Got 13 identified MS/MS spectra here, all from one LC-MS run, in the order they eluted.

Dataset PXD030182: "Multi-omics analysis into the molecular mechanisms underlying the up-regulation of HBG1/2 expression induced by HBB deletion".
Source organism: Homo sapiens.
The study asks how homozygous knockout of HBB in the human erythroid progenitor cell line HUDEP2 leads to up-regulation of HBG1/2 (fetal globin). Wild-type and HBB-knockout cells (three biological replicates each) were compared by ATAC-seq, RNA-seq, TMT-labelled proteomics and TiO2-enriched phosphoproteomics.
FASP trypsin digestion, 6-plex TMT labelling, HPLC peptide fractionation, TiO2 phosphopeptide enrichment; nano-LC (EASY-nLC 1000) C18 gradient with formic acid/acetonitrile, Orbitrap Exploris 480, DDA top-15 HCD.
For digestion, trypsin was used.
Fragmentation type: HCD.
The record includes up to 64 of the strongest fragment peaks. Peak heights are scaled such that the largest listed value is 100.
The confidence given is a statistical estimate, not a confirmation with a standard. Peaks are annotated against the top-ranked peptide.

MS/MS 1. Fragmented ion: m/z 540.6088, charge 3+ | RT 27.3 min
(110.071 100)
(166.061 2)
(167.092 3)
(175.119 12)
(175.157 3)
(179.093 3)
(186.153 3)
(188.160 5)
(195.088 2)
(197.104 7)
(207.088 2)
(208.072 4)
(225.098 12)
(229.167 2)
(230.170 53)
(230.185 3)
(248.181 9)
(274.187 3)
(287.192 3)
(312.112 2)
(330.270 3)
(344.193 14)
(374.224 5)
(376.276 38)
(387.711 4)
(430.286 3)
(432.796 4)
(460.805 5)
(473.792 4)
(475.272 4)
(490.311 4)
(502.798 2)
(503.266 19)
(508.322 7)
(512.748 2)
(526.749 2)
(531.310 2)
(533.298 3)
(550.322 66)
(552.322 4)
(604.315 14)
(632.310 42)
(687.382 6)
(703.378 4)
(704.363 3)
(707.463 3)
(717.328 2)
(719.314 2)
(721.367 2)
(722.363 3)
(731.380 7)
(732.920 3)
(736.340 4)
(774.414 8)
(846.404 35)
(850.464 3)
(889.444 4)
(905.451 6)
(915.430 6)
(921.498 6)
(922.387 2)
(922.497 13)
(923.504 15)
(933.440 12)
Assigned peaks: 376.276 [y1 +K[+229.1629]] | 550.322 [y2 +C[+71.0371]] | 687.382 [y3 +H] | 344.193 [y3 2+] | 774.414 [y4 +S] | 387.711 [y4 2+] | 889.444 [y5 +D] | 287.192 [b1 +[+229.1629]-G] | 374.224 [b2 +S] | 503.266 [b3 +E] | 632.310 [b4 +E] | 731.380 [b5 +V] | 846.404 [b6 +D] | 933.440 [b7 +S] | 533.298 [y2-NH3] | 915.430 [b7-H2O] | 526.749 [b8-H2O 2+] | 475.272 [a3] | 604.315 [a4] | 703.378 [a5] | 197.104 [SH-CO internal] | 207.088 [SH-H2O internal] | 225.098 [SH internal] | 312.112 [HC[+71.0371] internal] | 110.071 [imm. H] | 230.170 [intact tag]
Best candidate: [+229.1629]-GSEEVDSHC[+71.0371]K[+229.1629]
Probability: 0.90

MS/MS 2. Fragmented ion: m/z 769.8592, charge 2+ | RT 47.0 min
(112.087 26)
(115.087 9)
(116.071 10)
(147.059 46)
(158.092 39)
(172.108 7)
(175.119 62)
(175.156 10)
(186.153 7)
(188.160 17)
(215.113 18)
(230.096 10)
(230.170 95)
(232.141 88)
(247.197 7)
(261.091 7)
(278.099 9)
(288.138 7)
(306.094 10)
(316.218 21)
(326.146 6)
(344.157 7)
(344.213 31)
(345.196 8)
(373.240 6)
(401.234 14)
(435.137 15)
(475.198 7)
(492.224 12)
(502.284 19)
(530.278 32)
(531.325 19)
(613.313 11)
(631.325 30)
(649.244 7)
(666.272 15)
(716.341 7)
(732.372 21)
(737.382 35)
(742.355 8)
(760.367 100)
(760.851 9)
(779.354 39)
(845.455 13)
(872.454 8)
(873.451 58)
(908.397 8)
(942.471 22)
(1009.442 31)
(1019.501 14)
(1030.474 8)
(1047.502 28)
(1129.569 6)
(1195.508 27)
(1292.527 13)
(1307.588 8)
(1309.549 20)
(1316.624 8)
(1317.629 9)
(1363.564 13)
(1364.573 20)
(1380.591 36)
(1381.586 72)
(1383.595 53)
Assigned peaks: 175.119 [y1 +R] | 232.141 [y2 +G] | 492.224 [y4 +ME] | 666.272 [y5 +C[+71.0371]] | 779.354 [y6 +L] | 908.397 [y7 +E] | 1009.442 [y8 +T] | 1195.508 [y10 +GE] | 344.213 [b1 +[+229.1629]-N] | 401.234 [b2 +G] | 530.278 [b3 +E] | 631.325 [b4 +T] | 760.367 [b5 +E] | 873.451 [b6 +L] | 1047.502 [b7 +C[+71.0371]] | 1307.588 [b9 +ME] | 158.092 [y1-NH3] | 215.113 [y2-NH3] | 344.157 [y3-NH3] | 475.198 [y4-NH3] | 649.244 [y5-NH3] | 613.313 [b4-H2O] | 742.355 [b5-H2O] | 1030.474 [b7-NH3] | 316.218 [a1] | 373.240 [a2] | 502.284 [a3] | 732.372 [a5] | 845.455 [a6] | 1019.501 [a7] | 760.851 [precursor-H2O 2+] | 261.091 [ME internal] | 278.099 [C[+71.0371]M-CO internal] | 288.138 [LC[+71.0371] internal] | 306.094 [C[+71.0371]M internal] | 435.137 [C[+71.0371]ME internal] | 112.087 [imm. R-NH3] | 230.170 [intact tag]
Best candidate: [+229.1629]-NGETELC[+71.0371]MEGR
Probability: 0.90

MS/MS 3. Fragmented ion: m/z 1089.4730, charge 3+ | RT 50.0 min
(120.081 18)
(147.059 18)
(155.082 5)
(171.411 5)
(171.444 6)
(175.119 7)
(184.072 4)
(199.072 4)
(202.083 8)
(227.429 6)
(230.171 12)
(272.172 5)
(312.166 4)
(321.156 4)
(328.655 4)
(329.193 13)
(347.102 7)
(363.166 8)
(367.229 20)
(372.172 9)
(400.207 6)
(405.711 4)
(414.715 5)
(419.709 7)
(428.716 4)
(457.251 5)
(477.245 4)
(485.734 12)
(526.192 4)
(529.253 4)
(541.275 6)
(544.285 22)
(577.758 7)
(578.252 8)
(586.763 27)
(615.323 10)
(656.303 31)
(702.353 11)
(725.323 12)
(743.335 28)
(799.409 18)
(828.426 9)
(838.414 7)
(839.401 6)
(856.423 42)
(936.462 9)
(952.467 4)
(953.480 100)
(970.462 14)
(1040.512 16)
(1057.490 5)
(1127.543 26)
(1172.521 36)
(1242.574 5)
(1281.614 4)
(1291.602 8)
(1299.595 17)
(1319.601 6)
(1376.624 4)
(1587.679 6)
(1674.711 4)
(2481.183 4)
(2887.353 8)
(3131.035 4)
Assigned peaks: 175.119 [y1 +R] | 272.172 [y2 +P] | 329.193 [y3 +G] | 457.251 [y4 +Q] | 544.285 [y5 +S] | 615.323 [y6 +A] | 702.353 [y7 +S] | 799.409 [y8 +P] | 400.207 [y8 2+] | 953.480 [y10 +PG] | 477.245 [y10 2+] | 1040.512 [y11 +S] | 1127.543 [y12 +S] | 1242.574 [y13 +D] | 1299.595 [y14 +G] | 1587.679 [y17 +GGC[+71.0371]] | 1674.711 [y18 +S] | 367.229 [b1 +[+229.1629]-H] | 541.275 [b2 +C[+71.0371]] | 656.303 [b3 +D] | 328.655 [b3 2+] | 743.335 [b4 +S] | 372.172 [b4 2+] | 856.423 [b5 +I] | 428.716 [b5 2+] | 970.462 [b6 +N] | 485.734 [b6 2+] | 1057.490 [b7 +S] | 529.253 [b7 2+] | 1172.521 [b8 +D] | 586.763 [b8 2+] | 1319.601 [b9 +F] | 1376.624 [b10 +G] | 312.166 [y3-NH3] | 839.401 [y9-NH3] | 936.462 [y10-NH3] | 725.323 [b4-H2O] | 363.166 [b4-H2O 2+] | 838.414 [b5-H2O] | 419.709 [b5-H2O 2+] | 577.758 [b8-H2O 2+] | 578.252 [b8-NH3 2+] | 828.426 [a5] | 1291.602 [a9] | 155.082 [PG internal] | 184.072 [NS-H2O internal] | 202.083 [NS internal] | 347.102 [C[+71.0371]GD internal] | 120.081 [imm. F] | 230.171 [intact tag]
Best candidate: [+229.1629]-HC[+71.0371]DSINSDFGSESGGC[+71.0371]GDSSPGPSASQGPR
Probability: 0.90

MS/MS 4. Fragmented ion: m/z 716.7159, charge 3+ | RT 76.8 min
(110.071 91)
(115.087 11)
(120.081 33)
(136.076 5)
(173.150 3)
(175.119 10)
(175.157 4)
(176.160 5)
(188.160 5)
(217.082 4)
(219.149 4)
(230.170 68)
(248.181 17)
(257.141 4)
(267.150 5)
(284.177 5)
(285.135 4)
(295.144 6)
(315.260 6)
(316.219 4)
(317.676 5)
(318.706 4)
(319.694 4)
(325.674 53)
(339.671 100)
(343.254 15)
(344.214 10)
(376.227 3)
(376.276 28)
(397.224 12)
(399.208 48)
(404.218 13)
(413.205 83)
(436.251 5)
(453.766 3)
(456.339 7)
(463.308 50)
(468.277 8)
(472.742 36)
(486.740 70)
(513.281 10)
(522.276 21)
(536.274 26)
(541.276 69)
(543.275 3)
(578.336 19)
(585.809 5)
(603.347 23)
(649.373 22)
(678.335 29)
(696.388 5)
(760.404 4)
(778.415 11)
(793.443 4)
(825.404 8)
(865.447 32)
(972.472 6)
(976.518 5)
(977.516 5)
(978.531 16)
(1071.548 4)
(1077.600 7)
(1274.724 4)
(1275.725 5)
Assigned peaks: 376.276 [y1 +K[+229.1629]] | 463.308 [y2 +S] | 578.336 [y3 +D] | 649.373 [y4 +A] | 778.415 [y5 +E] | 865.447 [y6 +S] | 978.531 [y7 +L] | 1077.600 [y8 +V] | 404.218 [b1 +[+229.1629]-C[+71.0371]] | 541.276 [b2 +H] | 678.335 [b3 +H] | 339.671 [b3 2+] | 825.404 [b4 +F] | 413.205 [b4 2+] | 972.472 [b5 +F] | 486.740 [b5 2+] | 1071.548 [b6 +V] | 536.274 [b6 2+] | 585.809 [b7 2+ +V] | 760.404 [y5-H2O] | 513.281 [a2] | 217.082 [SE internal] | 257.141 [HF-CO internal] | 267.150 [FF-CO internal] | 285.135 [HF internal] | 295.144 [FF internal] | 110.071 [imm. H] | 120.081 [imm. F] | 230.170 [intact tag]
Best candidate: [+229.1629]-C[+71.0371]HHFFVVLSEADSK[+229.1629]
Probability: 0.90

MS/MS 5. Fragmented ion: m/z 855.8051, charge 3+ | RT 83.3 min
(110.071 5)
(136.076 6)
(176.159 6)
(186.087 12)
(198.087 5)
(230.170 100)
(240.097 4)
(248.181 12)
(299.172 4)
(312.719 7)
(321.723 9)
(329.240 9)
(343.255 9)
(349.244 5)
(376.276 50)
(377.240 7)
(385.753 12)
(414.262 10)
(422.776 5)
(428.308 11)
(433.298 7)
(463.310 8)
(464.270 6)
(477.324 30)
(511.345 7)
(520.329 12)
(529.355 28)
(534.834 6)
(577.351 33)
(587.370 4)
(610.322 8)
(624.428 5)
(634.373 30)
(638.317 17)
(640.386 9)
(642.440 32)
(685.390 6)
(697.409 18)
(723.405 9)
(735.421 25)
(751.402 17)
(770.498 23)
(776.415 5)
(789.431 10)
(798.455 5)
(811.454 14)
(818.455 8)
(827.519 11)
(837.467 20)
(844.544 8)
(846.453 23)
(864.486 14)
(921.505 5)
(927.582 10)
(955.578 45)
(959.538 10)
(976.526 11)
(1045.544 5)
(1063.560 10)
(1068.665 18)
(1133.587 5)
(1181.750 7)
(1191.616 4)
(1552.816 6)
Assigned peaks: 376.276 [y1 +K[TMT6plex]] | 463.310 [y2 +S] | 520.329 [y3 +G] | 577.351 [y4 +G] | 634.373 [y5 +G] | 735.421 [y6 +T] | 329.240 [b1 +[TMT6plex]-V] | 428.308 [b2 +V] | 529.355 [b3 +T] | 642.440 [b4 +L] | 770.498 [b5 +Q] | 827.519 [b6 +G] | 955.578 [b7 +Q] | 1068.665 [b8 +I] | 1181.750 [b9 +I] | 818.455 [y7-CH4SO] | 976.526 [y9-CH4SO] | 1063.560 [y10-CH4SO] | 1191.616 [y11-CH4SO] | 511.345 [b3-H2O] | 624.428 [b4-H2O] | 927.582 [a7] | 186.087 [QG internal] | 299.172 [LQG internal] | 230.170 [intact tag]
Best candidate: [TMT6plex]-VVTLQGQIIEQSGTM[Oxidation]TGGGSK[TMT6plex]
Probability: 0.99
Theoretical neutral mass: 2564.3885 Da

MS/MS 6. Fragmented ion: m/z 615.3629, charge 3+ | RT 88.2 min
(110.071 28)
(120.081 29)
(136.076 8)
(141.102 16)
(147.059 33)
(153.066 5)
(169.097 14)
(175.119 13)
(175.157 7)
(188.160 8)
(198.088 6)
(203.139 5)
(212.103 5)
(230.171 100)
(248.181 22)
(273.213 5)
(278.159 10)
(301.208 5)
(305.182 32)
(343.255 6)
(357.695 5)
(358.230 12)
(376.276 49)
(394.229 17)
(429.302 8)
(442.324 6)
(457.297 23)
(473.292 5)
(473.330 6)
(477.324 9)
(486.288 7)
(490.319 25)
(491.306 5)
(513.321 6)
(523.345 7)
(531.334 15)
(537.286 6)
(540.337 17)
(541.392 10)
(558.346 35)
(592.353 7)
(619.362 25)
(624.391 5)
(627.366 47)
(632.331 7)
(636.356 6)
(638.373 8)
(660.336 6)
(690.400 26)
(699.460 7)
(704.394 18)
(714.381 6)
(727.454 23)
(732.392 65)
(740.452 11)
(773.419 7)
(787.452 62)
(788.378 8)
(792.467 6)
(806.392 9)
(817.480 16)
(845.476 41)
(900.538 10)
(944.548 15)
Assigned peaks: 376.276 [y1 +K[+229.1629]] | 490.319 [y2 +N] | 619.362 [y3 +E] | 690.400 [y4 +A] | 787.452 [y5 +P] | 394.229 [y5 2+] | 900.538 [y6 +L] | 301.208 [b1 +[+229.1629]-A] | 358.230 [b2 +G] | 457.297 [b3 +V] | 558.346 [b4 +T] | 732.392 [b5 +C[+71.0371]] | 845.476 [b6 +I] | 944.548 [b7 +V] | 473.292 [y2-NH3] | 491.306 [y7-H2O 2+] | 540.337 [b4-H2O] | 714.381 [b5-H2O] | 273.213 [a1] | 429.302 [a3] | 704.394 [a5] | 817.480 [a6] | 141.102 [PA-CO internal] | 169.097 [PA internal] | 230.171 [intact tag]
Best candidate: [+229.1629]-AGVTC[+71.0371]IVLPAENK[+229.1629]
Probability: 0.90

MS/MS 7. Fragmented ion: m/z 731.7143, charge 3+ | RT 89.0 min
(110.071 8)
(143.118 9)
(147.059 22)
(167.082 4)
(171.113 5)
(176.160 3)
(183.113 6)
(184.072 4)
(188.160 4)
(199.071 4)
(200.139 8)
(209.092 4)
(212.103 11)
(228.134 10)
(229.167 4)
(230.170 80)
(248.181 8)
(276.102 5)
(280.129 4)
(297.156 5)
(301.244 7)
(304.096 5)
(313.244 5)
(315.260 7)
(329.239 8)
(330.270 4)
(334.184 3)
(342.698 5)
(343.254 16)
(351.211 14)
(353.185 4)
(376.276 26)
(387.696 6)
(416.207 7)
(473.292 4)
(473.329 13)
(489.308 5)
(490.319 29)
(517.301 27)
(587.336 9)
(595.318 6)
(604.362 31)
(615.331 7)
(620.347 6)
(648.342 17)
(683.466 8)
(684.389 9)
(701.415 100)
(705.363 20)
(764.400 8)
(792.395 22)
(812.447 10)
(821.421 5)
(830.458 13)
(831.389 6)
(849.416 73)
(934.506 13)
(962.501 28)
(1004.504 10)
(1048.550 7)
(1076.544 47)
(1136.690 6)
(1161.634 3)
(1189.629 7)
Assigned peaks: 376.276 [y1 +K[+229.1629]] | 490.319 [y2 +N] | 604.362 [y3 +N] | 701.415 [y4 +P] | 351.211 [y4 2+] | 830.458 [y5 +E] | 1004.504 [y6 +C[+71.0371]] | 343.254 [b1 +[+229.1629]-L] | 517.301 [b2 +C[+71.0371]] | 648.342 [b3 +M] | 705.363 [b4 +G] | 792.395 [b5 +S] | 849.416 [b6 +G] | 962.501 [b7 +L] | 1076.544 [b8 +N] | 1189.629 [b9 +L] | 473.292 [y2-NH3] | 587.336 [y3-NH3] | 684.389 [y4-NH3] | 342.698 [y4-NH3 2+] | 812.447 [y5-H2O] | 764.400 [y12-H2O 2+] | 315.260 [a1] | 489.308 [a2] | 620.347 [a3] | 821.421 [a6] | 934.506 [a7] | 1048.550 [a8] | 1161.634 [a9] | 143.118 [GL-CO internal] | 171.113 [GL internal] | 200.139 [LN-CO internal] | 212.103 [PN internal] | 228.134 [LN internal] | 276.102 [MGS internal] | 304.096 [C[+71.0371]E internal] | 230.170 [intact tag]
Best candidate: [+229.1629]-LC[+71.0371]MGSGLNLC[+71.0371]EPNNK[+229.1629]
Probability: 0.90

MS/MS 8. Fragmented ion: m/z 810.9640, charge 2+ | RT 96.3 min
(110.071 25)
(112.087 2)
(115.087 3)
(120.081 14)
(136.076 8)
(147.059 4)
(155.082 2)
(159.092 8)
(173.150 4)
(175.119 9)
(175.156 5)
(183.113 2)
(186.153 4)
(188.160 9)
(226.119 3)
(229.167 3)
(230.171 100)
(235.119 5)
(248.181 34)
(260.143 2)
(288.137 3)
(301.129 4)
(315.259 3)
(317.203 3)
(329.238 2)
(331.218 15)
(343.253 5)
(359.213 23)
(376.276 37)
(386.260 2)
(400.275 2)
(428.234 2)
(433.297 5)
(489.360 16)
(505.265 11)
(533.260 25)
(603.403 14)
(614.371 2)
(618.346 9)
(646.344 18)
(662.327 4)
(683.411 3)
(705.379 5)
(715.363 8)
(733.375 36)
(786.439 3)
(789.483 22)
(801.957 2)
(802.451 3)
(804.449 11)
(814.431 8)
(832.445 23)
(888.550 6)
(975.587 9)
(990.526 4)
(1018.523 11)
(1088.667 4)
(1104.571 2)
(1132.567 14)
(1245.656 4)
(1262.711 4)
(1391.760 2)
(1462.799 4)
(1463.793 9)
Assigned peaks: 376.276 [y1 +K[+229.1629]] | 489.360 [y2 +I] | 603.403 [y3 +N] | 789.483 [y4 +W] | 888.550 [y5 +V] | 975.587 [y6 +S] | 1088.667 [y7 +L] | 1262.711 [y8 +C[+71.0371]] | 359.213 [b1 +[+229.1629]-E] | 533.260 [b2 +C[+71.0371]] | 646.344 [b3 +L] | 733.375 [b4 +S] | 832.445 [b5 +V] | 1018.523 [b6 +W] | 1132.567 [b7 +N] | 1245.656 [b8 +I] | 715.363 [b4-H2O] | 814.431 [b5-H2O] | 331.218 [a1] | 505.265 [a2] | 618.346 [a3] | 705.379 [a4] | 804.449 [a5] | 990.526 [a6] | 1104.571 [a7] | 801.957 [precursor-H2O 2+] | 802.451 [precursor-NH3 2+] | 260.143 [C[+71.0371]L-CO internal] | 288.137 [C[+71.0371]L internal] | 301.129 [WN internal] | 159.092 [imm. W] | 230.171 [intact tag]
Best candidate: [+229.1629]-EC[+71.0371]LSVWNIK[+229.1629]
Probability: 0.90

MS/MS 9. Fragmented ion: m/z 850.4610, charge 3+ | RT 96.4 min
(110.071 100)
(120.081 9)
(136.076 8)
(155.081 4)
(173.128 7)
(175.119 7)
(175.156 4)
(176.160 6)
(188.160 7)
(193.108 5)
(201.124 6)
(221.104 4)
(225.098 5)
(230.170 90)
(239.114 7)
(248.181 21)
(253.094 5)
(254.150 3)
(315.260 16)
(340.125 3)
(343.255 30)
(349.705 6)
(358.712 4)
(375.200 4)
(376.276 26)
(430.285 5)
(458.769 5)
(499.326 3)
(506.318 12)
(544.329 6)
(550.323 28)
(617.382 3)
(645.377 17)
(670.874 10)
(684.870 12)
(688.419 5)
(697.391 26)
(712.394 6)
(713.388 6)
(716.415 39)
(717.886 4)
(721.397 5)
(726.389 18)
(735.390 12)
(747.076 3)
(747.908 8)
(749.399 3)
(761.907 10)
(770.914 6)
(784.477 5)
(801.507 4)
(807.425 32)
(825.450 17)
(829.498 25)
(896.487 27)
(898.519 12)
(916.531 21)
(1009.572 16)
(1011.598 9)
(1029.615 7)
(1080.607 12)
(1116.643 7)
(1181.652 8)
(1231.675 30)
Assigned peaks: 376.276 [y1 +K[+229.1629]] | 550.323 [y2 +C[+71.0371]] | 697.391 [y3 +F] | 825.450 [y4 +Q] | 896.487 [y5 +A] | 1009.572 [y6 +L] | 1080.607 [y7 +A] | 1181.652 [y8 +T] | 343.255 [b1 +[+229.1629]-I] | 430.285 [b2 +S] | 544.329 [b3 +N] | 645.377 [b4 +T] | 716.415 [b5 +A] | 829.498 [b6 +I] | 916.531 [b7 +S] | 1029.615 [b8 +I] | 1116.643 [b9 +S] | 1231.675 [b10 +D] | 684.870 [b11 2+ +H] | 735.390 [b12 2+ +T] | 770.914 [b13 2+ +A] | 898.519 [b7-H2O] | 1011.598 [b8-H2O] | 726.389 [b12-H2O 2+] | 761.907 [b13-H2O 2+] | 315.260 [a1] | 617.382 [a4] | 688.419 [a5] | 801.507 [a6] | 173.128 [IS-CO internal] | 201.124 [IS internal] | 221.104 [HT-H2O internal] | 225.098 [DH-CO internal] | 239.114 [HT internal] | 253.094 [DH internal] | 340.125 [SDH internal] | 110.071 [imm. H] | 120.081 [imm. F] | 230.170 [intact tag]
Best candidate: [+229.1629]-ISNTAISISDHTALAQFC[+71.0371]K[+229.1629]
Probability: 0.90

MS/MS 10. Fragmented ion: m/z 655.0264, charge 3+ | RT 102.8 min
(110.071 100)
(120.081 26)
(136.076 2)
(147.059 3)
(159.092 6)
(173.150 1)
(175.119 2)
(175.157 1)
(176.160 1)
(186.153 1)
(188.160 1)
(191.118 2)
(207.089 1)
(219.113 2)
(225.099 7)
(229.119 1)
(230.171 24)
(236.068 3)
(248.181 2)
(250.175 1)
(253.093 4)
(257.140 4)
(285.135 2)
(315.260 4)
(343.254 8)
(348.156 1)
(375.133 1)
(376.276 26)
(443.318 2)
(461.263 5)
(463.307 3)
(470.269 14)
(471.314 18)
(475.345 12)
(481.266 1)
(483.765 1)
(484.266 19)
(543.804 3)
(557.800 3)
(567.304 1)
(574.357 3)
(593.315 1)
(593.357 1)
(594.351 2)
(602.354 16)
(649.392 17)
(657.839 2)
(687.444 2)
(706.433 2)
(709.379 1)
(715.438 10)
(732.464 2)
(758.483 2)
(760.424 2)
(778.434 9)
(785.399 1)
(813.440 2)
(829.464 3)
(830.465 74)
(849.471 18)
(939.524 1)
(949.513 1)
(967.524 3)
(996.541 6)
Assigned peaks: 376.276 [y1 +K[+229.1629]] | 475.345 [y2 +V] | 649.392 [y3 +C[+71.0371]] | 778.434 [y4 +E] | 849.471 [y5 +A] | 996.541 [y6 +F] | 567.304 [y7 2+ +H] | 343.254 [b1 +[+229.1629]-L] | 471.314 [b2 +Q] | 602.354 [b3 +M] | 715.438 [b4 +L] | 830.465 [b5 +D] | 967.524 [b6 +H] | 484.266 [b6 2+] | 557.800 [b7 2+ +F] | 593.315 [b8 2+ +A] | 657.839 [b9 2+ +E] | 760.424 [y4-H2O] | 813.440 [b5-NH3] | 949.513 [b6-H2O] | 785.399 [b11-H2O 2+] | 315.260 [a1] | 443.318 [a2] | 574.357 [a3] | 687.444 [a4] | 939.524 [a6] | 191.118 [FA-CO internal] | 219.113 [FA internal] | 225.099 [DH-CO internal] | 229.119 [LD internal] | 253.093 [DH internal] | 257.140 [HF-CO internal] | 285.135 [HF internal] | 348.156 [FAE internal] | 375.133 [AEC[+71.0371] internal] | 110.071 [imm. H] | 120.081 [imm. F] | 230.171 [intact tag]
Best candidate: [+229.1629]-LQMLDHFAEC[+71.0371]VK[+229.1629]
Probability: 0.90

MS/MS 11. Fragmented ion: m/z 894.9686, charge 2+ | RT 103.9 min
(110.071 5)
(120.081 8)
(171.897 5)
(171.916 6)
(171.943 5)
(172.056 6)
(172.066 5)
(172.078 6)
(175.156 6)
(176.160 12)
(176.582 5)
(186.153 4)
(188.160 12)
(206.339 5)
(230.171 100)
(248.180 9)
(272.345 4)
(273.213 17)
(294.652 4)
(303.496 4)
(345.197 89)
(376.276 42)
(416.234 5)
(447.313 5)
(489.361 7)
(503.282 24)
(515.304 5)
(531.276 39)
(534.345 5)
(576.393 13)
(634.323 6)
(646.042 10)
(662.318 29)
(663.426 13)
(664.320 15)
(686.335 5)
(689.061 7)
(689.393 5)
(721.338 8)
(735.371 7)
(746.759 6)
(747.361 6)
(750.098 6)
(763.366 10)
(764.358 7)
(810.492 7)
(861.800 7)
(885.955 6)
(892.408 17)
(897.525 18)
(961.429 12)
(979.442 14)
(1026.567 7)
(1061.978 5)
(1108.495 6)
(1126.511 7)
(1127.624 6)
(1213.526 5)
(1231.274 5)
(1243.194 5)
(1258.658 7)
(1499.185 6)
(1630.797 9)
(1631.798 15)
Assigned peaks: 376.276 [y1 +K[+229.1629]] | 576.393 [y3 +VT] | 810.492 [y5 +HP] | 897.525 [y6 +S] | 345.197 [b1 +[+229.1629]-D] | 892.408 [b6] | 979.442 [b7 +S] | 1213.526 [b9 +HP] | 961.429 [b7-H2O] | 885.955 [precursor-H2O 2+] | 110.071 [imm. H] | 230.171 [intact tag]
Best candidate: [+229.1629]-DNSTAC[+71.0371]SHPVTK[+229.1629]
Probability: 0.90

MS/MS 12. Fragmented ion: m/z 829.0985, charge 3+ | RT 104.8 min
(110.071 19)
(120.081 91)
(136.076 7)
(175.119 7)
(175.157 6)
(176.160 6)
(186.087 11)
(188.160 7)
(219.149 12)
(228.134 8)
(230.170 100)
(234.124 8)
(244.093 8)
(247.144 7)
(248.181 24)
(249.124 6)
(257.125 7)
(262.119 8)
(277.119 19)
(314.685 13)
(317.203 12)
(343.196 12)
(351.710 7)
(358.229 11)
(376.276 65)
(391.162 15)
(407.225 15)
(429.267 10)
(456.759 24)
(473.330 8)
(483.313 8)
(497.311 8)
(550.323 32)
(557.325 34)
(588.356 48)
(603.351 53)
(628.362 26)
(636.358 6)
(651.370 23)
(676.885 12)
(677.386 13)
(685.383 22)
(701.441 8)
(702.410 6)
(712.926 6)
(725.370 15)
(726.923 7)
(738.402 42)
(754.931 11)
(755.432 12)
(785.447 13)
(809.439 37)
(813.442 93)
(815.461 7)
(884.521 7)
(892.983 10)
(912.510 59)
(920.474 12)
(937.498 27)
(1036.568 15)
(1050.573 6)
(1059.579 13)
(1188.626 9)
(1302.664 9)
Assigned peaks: 376.276 [y1 +K[+229.1629]] | 550.323 [y2 +C[+71.0371]] | 651.370 [y3 +T] | 738.402 [y4 +S] | 809.439 [y5 +A] | 937.498 [y6 +Q] | 1036.568 [y7 +V] | 358.229 [b1 +[+229.1629]-Q] | 429.267 [b2 +A] | 557.325 [b3 +Q] | 628.362 [b4 +A] | 685.383 [b5 +G] | 813.442 [b6 +Q] | 912.510 [b7 +V] | 1059.579 [b8 +F] | 1188.626 [b9 +E] | 1302.664 [b10 +N] | 920.474 [y6-NH3] | 785.447 [a6] | 884.521 [a7] | 186.087 [GQ internal] | 219.149 [VF-CO internal] | 228.134 [QV internal] | 234.124 [NF-CO internal] | 244.093 [EN internal] | 247.144 [VF internal] | 249.124 [FE-CO internal] | 257.125 [QAG internal] | 262.119 [NF internal] | 277.119 [FE internal] | 391.162 [FEN internal] | 120.081 [imm. F] | 230.170 [intact tag]
Best candidate: [+229.1629]-QAQAGQVFENFVQASTC[+71.0371]K[+229.1629]
Probability: 0.90

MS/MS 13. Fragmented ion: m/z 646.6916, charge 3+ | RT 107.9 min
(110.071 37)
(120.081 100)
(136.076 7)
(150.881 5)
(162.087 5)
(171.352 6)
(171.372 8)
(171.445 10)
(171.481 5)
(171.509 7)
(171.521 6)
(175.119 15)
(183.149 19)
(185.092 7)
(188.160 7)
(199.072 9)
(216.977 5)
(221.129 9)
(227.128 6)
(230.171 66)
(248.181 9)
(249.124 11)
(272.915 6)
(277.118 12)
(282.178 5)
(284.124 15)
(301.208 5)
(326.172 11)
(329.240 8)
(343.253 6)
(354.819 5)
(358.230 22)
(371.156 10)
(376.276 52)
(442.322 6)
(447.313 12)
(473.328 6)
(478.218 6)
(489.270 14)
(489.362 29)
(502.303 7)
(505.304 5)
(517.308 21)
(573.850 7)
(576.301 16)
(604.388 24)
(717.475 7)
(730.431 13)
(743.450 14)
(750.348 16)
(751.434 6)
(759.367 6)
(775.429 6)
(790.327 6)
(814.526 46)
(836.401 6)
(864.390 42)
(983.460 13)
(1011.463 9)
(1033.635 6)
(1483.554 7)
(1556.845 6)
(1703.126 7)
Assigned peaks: 376.276 [y1 +K[+229.1629]] | 489.362 [y2 +I] | 604.388 [y3 +D] | 717.475 [y4 +L] | 814.526 [y5 +P] | 358.230 [b1 +[+229.1629]-Q] | 489.270 [b2 +M] | 576.301 [b3 +S] | 750.348 [b4 +C[+71.0371]] | 864.390 [b5 +N] | 1011.463 [b6 +F] | 836.401 [a5] | 983.460 [a6] | 326.172 [PLD internal] | 120.081 [imm. F] | 230.171 [intact tag]
Best candidate: [+229.1629]-QMSC[+71.0371]NFIPLDIK[+229.1629]
Probability: 0.90